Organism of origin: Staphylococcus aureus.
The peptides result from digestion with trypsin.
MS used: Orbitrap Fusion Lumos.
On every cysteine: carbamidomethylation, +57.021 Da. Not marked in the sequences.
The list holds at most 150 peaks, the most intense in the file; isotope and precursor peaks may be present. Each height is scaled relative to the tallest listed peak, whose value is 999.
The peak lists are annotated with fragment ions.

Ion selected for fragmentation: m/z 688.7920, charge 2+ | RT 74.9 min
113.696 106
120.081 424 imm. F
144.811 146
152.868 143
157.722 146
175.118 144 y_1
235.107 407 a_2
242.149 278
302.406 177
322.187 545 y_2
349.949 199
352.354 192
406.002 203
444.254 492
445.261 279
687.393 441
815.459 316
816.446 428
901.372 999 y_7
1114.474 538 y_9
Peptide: DFNVDEYGDFR [90%]
Modifications: none
Chemical formula: C61H81N15O22
Calculated mass: 1375.5681 Da
Precursor mass error: +1.0 ppm
Intensity explained: 46%
Bonds covered: 4 of 10
Protein's organism: Staphylococcus aureus
Observed mass: 1375.569 Da
Stretches of unproven order: D1-F2, N3-V4, D5-D9